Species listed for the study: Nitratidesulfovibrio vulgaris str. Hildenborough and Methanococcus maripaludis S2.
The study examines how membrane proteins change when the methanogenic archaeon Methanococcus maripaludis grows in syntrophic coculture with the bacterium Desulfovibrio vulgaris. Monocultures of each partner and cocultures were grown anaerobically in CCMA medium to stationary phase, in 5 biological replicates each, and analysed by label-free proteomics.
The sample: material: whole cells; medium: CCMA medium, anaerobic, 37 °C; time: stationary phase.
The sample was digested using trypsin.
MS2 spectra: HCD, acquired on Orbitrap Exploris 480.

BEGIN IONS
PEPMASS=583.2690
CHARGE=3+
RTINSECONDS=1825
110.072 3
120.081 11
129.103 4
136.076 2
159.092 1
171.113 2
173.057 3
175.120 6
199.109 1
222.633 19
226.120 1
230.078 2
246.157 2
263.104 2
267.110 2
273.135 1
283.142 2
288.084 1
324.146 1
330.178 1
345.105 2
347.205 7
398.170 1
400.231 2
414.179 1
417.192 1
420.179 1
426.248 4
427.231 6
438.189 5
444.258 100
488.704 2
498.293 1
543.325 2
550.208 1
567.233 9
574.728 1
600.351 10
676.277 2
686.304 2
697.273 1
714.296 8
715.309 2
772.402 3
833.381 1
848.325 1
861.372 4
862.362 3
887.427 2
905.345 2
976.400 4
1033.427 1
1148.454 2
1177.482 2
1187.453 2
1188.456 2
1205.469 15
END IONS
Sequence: NWHEFFDGDGVPTAR 0.99
Formula: C79H106N22O24
Calculated mass: 1746.7750 Da
Explained intensity: 91%
Backbone bonds with an ion: 12 of 14
Source protein: Glu/Leu/Phe/Val dehydrogenase family protein (DVU_0964, Q72DG5)
Organism: Nitratidesulfovibrio vulgaris
Labelled peaks: y1 at 175.120 | y2 at 246.157 | y3 at 347.205 | y4 at 444.258 | y4²⁺ at 222.633 | y5 at 543.325 | y6 at 600.351 | y8 at 772.402 | y9 at 887.427 | b3 at 438.189 | b4 at 567.233 | b5 at 714.296 | b6 at 861.372 | b7 at 976.400 | b7²⁺ at 488.704 | b8 at 1033.427 | b9 at 1148.454 | b9²⁺ at 574.728 | b10 at 1205.469 | y3-NH3 at 330.178 | y4-H2O at 426.248 | y4-NH3 at 427.231 | b3-H2O at 420.179 | b4-NH3 at 550.208 | b5-NH3 at 697.273 | b10-H2O at 1187.453 | a2 at 273.135 | a5 at 686.304 | a6 at 833.381 | a10 at 1177.482 | int PT-CO at 171.113 | int DG at 173.057 | int PT at 199.109 | int GDG at 230.078 | int FD at 263.104 | int HE at 267.110 | int DGD at 288.084 | int WH at 324.146 | int DGDG at 345.105 | int HEF at 414.179 | immonium H at 110.072 | immonium F at 120.081 | immonium W at 159.092 | b10-H2O M+1 at 1188.456